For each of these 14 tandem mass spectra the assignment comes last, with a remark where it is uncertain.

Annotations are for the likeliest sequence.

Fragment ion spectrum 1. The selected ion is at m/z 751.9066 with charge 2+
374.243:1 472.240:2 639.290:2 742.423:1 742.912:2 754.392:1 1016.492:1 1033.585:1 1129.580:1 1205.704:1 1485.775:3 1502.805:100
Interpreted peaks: 374.243 y3 +LNK; 1205.704 y9; 639.290 b5; 1016.492 b7 +K(hib)Y; 1129.580 b8 +I; 742.912 precursor-H2O^2; 1502.805 precursor
Candidate peptides:
* C(cam)HLDIK(hib)YILNK | 40%
Observed mass: 1501.799 Da

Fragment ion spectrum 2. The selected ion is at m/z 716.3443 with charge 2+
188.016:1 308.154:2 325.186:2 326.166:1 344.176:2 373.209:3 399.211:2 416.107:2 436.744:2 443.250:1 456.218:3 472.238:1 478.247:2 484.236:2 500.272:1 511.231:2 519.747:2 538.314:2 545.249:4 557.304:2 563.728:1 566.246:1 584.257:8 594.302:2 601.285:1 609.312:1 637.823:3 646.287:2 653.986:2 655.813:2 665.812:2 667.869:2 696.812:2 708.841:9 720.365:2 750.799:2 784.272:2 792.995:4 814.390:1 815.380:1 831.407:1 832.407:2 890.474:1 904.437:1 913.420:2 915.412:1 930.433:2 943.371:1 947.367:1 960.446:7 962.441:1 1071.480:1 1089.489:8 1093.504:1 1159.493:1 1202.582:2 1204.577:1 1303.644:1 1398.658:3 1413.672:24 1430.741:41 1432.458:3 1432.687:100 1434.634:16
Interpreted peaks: 373.209 y3 +PEK; 831.407 y6 +DK(hib)E; 960.446 y7 +E; 1089.489 y8 +E; 545.249 y8^2; 1202.582 y9 +I; 1303.644 y10 +T; 472.238 b4; 601.285 b5 +E; 930.433 b7 +DK(hib); 484.236 y4-H2O; 814.390 y6-NH3; 1071.480 y8-H2O; 325.186 b3-H2O; 326.166 b3-NH3; 584.257 b5-NH3; 913.420 b7-NH3
Candidate peptides:
* QTIEEDK(hib)EPEK | 85%
Precursor error: -2.5 ppm
Intensity explained: 16%
Protein match: Protein PALS1 (Pals1, Q9JLB2)
Observed mass: 1430.674 Da

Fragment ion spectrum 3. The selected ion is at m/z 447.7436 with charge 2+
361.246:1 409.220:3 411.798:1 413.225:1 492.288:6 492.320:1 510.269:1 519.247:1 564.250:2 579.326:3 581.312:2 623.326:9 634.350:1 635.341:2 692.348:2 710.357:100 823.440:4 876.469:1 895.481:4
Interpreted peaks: 361.246 y2 +K(hib)K; 492.288 y3 +M; 623.326 y4 +M; 710.357 y5 +S; 823.440 y6 +I; 692.348 y5-H2O; 564.250 SMMK(hib) internal
Candidate peptides:
* AISMMK(hib)K | 80%
* AISMMKK(hib) | 10%
The doubt is over which residue is modified.
Observed mass: 893.473 Da

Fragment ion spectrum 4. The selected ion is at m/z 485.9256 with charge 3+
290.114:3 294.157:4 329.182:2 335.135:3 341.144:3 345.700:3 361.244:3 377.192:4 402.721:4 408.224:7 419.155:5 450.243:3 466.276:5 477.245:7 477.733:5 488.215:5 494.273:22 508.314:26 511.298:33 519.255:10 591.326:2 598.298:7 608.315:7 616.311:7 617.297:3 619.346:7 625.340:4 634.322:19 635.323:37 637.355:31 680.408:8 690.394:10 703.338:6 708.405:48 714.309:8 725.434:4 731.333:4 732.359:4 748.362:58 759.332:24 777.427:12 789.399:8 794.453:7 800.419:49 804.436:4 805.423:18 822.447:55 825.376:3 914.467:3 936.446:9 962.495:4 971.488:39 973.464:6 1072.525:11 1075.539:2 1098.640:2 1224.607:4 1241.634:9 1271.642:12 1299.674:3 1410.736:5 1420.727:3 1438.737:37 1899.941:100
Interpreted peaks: 408.224 y3 +NFK; 634.322 y5 +PE; 748.362 y6 +N; 962.495 y7 +K(hib); 1299.674 y10 +HTV; 294.157 b3 +GVH; 494.273 b5 +TV; 708.405 b6 +K(hib); 822.447 b7 +N; 519.255 y4-H2O; 616.311 y5-H2O; 617.297 y5-NH3; 731.333 y6-NH3; 377.192 b4-H2O; 690.394 b6-H2O; 345.700 b6-H2O^2; 804.436 b7-H2O; 805.423 b7-NH3; 402.721 b7-H2O^2; 466.276 a5; 680.408 a6; 794.453 a7; 341.144 NPE internal; 488.215 PENF internal
Candidate peptides:
* GVHTVK(hib)NPENFK | 90%
Precursor error: +2.2 ppm
Intensity explained: 37%
Protein match: Lysosome-associated membrane glycoprotein 2 (Lamp2, P17047)
Observed mass: 1454.755 Da

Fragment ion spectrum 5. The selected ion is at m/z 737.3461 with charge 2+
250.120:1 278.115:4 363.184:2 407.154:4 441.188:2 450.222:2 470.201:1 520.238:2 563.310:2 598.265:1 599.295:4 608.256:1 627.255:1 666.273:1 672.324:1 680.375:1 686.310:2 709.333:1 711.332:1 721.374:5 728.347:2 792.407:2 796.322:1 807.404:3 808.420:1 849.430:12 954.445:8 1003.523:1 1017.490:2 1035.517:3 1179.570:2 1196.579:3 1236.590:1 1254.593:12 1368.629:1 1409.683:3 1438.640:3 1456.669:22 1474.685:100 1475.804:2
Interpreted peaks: 807.404 y6; 954.445 y7 +M(ox); 1196.579 y9 +EL; 278.115 b2 +NY; 407.154 b3 +E; 520.238 b4 +L; 796.322 b6 +M(ox)E; 250.120 a2; 728.347 precursor-H2O^2
Candidate peptides:
* NYELM(ox)ESEK(hib)TK | 35%
* NYELM(ox)ESEKTK(hib) | 5%
The doubt is over which residue is modified.
Observed mass: 1472.678 Da

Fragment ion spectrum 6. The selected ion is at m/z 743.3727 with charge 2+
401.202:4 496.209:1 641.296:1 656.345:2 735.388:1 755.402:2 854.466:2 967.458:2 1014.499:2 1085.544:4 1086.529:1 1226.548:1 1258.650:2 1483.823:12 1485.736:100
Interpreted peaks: 656.345 y6; 755.402 y7 +V; 854.466 y8 +V; 1014.499 y9 +C(cam); 1085.544 y10 +A; 401.202 b3 +EAK(lac); 967.458 b8; 1226.548 b11 +GSD; 1485.736 precursor
Candidate peptides:
* EAK(lac)AC(cam)VVHGSDLK | 35%
Observed mass: 1484.731 Da

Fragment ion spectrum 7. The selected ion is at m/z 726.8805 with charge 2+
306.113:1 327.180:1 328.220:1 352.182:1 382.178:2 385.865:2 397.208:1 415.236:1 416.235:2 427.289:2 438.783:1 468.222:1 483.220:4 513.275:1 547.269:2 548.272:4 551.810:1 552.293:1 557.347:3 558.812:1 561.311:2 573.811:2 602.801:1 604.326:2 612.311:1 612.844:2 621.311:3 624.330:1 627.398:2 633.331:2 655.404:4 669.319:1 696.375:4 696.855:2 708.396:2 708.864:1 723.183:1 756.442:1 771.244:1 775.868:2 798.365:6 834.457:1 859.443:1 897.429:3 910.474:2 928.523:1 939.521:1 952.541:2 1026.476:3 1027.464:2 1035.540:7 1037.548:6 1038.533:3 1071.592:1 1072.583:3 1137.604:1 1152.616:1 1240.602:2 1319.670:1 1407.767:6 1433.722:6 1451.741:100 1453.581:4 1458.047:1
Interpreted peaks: 382.178 y3 +PEH; 483.220 y4 +T; 669.319 y6 +SV; 798.365 y7 +E; 897.429 y8 +V; 1026.476 y9 +E; 1240.602 y10 +K(hib); 427.289 b3 +VLK(hib); 655.404 b5 +EV; 1071.592 b9; 952.541 b8-H2O
Candidate peptides:
* VLK(hib)EVESVTPEH | 40%
Observed mass: 1451.746 Da

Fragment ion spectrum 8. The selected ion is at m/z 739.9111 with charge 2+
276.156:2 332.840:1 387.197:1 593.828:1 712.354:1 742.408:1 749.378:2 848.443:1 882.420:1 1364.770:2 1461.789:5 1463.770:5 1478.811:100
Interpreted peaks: 276.156 y2 +EK; 1364.770 y10; 749.378 b5; 848.443 b6 +V; 593.828 b9-NH3^2; 1478.811 precursor
Candidate peptides:
* NKEK(hib)YVLLEEK | 25%
* NK(hib)EKYVLLEEK | 15%
The doubt is over which residue is modified.
Observed mass: 1477.808 Da

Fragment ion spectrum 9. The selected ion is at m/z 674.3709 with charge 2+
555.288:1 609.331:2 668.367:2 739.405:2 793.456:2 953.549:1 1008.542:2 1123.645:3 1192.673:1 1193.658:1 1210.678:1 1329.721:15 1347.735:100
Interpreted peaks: 555.288 y6; 668.367 y7 +L; 739.405 y8 +A; 953.549 y9 +K(hib); 1123.645 y11 +AV; 1210.678 y12 +S; 609.331 b5; 793.456 b7 +AL; 1008.542 b10 +TGG; 1192.673 b12 +IA; 1193.658 y12-NH3; 1347.735 precursor
Candidate peptides:
* HSAVK(hib)ALTGGIAH | 40%
Observed mass: 1346.727 Da

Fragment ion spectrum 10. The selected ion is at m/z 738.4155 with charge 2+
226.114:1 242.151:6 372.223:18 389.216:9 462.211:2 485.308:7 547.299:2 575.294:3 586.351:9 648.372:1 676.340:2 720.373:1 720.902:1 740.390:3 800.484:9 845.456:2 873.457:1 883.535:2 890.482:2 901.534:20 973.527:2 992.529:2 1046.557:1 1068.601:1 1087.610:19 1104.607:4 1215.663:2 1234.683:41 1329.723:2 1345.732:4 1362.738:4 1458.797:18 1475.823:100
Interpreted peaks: 372.223 y3 +PQK; 485.308 y4 +L; 586.351 y5 +T; 800.484 y6 +K(hib); 901.534 y7 +T; 1087.610 y8 +W; 1234.683 y9 +F; 1362.738 y10 +Q; 242.151 b2 +LQ; 389.216 b3 +F; 575.294 b4 +W; 676.340 b5 +T; 890.482 b6 +K(hib); 1104.607 b8 +TL; 1329.723 b10 +PQ; 883.535 y7-H2O; 1345.732 y10-NH3; 873.457 b6-NH3; 973.527 b7-H2O; 547.299 a4; 1475.823 precursor; 462.211 QFW internal
Candidate peptides:
* LQFWTK(hib)TLPQK | 90%
Precursor error: -1.3 ppm
Intensity explained: 88%
Observed mass: 1474.816 Da

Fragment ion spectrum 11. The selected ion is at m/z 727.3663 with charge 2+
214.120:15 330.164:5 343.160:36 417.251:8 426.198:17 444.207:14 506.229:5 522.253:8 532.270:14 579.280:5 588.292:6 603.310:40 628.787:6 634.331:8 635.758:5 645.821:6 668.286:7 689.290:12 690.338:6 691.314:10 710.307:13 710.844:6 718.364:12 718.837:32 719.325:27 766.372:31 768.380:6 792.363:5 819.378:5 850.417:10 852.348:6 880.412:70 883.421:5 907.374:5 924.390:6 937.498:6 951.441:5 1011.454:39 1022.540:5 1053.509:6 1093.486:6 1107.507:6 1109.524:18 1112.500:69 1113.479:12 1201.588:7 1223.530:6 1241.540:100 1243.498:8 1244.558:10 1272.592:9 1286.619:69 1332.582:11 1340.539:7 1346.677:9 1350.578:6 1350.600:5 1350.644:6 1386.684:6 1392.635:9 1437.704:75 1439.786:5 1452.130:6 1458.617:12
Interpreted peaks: no assignments
Candidate peptides: not identified
Observed mass: 1452.718 Da

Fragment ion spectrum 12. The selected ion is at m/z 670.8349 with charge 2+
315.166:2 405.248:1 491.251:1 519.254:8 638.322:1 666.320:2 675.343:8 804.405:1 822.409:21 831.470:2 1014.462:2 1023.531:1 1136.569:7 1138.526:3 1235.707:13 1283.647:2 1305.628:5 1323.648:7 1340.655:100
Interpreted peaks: 675.343 y6; 1136.569 y10; 1283.647 y11 +F; 519.254 b5; 666.320 b6 +F; 822.409 b8 +GV; 804.405 b8-H2O; 1340.655 precursor; 315.166 GGK(lac) internal
Candidate peptides:
* GFGGK(lac)FGVQTDR | 40%
Observed mass: 1339.655 Da

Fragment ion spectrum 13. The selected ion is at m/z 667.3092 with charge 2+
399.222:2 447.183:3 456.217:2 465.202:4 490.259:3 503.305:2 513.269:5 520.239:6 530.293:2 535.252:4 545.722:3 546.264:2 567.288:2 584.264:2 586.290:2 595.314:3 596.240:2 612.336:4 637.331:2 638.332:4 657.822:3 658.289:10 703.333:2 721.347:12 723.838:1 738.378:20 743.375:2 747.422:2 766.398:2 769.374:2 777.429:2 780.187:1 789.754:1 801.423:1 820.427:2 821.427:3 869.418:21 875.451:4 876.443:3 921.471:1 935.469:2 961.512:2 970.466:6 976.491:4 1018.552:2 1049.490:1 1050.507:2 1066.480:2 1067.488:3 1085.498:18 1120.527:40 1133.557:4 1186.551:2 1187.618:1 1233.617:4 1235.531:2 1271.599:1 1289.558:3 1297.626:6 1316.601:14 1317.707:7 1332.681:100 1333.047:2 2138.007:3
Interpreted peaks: 490.259 y3 +K(cm)ER; 637.331 y4 +F; 738.378 y5 +T; 869.418 y6 +M; 970.466 y7 +T; 1085.498 y8 +D; 1186.551 y9 +T; 465.202 b4; 596.240 b5 +M; 721.347 y5-NH3; 1067.488 y8-H2O; 447.183 b4-H2O
Candidate peptides:
* FTDTMTFK(cm)ER | 70%
Observed mass: 1332.604 Da

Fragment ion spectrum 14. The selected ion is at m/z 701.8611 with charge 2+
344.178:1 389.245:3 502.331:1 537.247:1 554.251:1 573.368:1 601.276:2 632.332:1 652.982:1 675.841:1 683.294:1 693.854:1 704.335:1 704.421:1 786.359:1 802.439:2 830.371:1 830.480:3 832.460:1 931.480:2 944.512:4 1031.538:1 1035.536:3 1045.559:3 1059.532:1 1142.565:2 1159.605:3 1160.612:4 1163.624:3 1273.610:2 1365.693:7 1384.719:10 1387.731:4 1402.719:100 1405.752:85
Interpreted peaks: 389.245 y3 +TLR; 632.332 y5 +QD; 802.439 y7 +VA; 931.480 y8 +E; 1059.532 y9 +Q; 344.178 b2 +EK(hib); 601.276 b4 +QE
Candidate peptides:
* EK(hib)QEVAQDTLR | 35%
Observed mass: 1401.708 Da

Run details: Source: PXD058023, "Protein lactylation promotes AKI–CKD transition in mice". The sample was sourced from Mus musculus. The protease used was trypsin. Measured on timsTOF Pro. Note that fragments of known charge are reported as if singly charged.